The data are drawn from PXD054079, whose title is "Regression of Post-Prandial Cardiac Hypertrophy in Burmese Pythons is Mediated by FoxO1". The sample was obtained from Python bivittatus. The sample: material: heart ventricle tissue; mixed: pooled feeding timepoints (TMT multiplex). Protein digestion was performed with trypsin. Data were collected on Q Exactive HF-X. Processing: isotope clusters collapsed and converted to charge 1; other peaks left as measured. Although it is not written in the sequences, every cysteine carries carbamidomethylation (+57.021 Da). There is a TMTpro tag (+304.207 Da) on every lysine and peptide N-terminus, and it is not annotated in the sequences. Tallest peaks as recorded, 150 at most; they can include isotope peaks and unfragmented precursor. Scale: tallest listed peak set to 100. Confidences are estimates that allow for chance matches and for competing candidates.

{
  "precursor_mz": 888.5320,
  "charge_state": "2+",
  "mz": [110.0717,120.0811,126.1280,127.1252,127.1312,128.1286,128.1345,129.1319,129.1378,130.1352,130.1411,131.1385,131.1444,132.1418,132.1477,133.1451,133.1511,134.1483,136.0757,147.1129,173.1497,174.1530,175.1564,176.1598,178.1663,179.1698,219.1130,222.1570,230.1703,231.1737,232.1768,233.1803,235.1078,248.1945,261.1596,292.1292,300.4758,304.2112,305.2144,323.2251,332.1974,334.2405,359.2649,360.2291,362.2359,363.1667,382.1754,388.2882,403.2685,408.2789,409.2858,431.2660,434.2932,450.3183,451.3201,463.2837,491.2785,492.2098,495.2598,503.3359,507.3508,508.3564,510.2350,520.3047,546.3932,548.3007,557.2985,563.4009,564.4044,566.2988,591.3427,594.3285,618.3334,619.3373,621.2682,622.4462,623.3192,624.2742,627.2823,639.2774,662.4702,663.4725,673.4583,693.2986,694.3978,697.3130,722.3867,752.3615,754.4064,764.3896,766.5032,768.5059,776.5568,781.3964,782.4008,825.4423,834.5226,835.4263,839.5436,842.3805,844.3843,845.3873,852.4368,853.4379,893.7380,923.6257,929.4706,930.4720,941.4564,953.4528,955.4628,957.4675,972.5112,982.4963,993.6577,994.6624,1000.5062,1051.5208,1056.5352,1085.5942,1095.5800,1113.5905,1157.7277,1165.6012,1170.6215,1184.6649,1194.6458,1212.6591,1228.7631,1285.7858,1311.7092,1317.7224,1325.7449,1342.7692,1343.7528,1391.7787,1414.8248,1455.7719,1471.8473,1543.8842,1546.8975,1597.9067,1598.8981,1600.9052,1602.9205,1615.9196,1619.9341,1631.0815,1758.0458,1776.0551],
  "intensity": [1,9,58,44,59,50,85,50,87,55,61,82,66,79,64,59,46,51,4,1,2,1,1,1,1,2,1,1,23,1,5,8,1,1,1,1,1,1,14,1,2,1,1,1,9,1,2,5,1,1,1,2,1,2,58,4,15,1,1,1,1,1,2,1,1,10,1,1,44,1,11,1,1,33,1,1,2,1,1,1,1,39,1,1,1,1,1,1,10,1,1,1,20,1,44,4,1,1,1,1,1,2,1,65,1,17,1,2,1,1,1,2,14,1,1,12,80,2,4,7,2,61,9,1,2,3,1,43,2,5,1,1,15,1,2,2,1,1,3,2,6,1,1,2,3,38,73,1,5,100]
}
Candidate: GEGAYAFIVLK
Match confidence: 0.99
Modified residues: only the fixed ones
Formula: C72[13C]14H136N14[15N]4O21
Theoretical neutral mass: 1775.0479 Da
Bonds covered: 10 of 10
Precursor neutral mass: 1775.049 Da
Residues whose order the peaks leave open: none
What each peak is: 451.3201 is y1, 564.4044 is y2, 663.4725 is y3, 776.5568 is y4, 923.6257 is y5, 994.6624 is y6, 1157.7277 is y7, 1228.7631 is y8, 1285.7858 is y9, 1414.8248 is y10, 362.2359 is b1, 491.2785 is b2, 548.3007 is b3, 619.3373 is b4, 782.4008 is b5, 853.4379 is b6, 1000.5062 is b7, 1113.5905 is b8, 1212.6591 is b9, 1325.7449 is b10, 434.2932 is y1-NH3, 546.3932 is y2-H2O, 764.3896 is b5-H2O, 835.4263 is b6-H2O, 982.4963 is b7-H2O, 1095.5800 is b8-H2O, 1194.6458 is b9-H2O, 334.2405 is a1, 463.2837 is a2, 520.3047 is a3, 591.3427 is a4, 754.4064 is a5, 825.4423 is a6, 972.5112 is a7, 1085.5942 is a8, 1184.6649 is a9, 1776.0551 is precursor, 219.1130 is internal AF, 235.1078 is internal AY, 261.1596 is internal FI, 292.1292 is internal GAY, 332.1974 is internal AFI, 360.2291 is internal FIV, 363.1667 is internal GAYA, 382.1754 is internal YAF, 431.2660 is internal AFIV, 495.2598 is internal YAFI, 120.0811 is F immonium, 136.0757 is Y immonium, 305.2144 is tag ion, 126.1280 is reporter ion, 127.1252 is reporter ion, 127.1312 is reporter ion, 128.1286 is reporter ion, 128.1345 is reporter ion, 129.1319 is reporter ion, 129.1378 is reporter ion, 130.1352 is reporter ion, 130.1411 is reporter ion, 131.1385 is reporter ion, 131.1444 is reporter ion, 132.1418 is reporter ion, 132.1477 is reporter ion, 133.1451 is reporter ion, 133.1511 is reporter ion, 134.1483 is reporter ion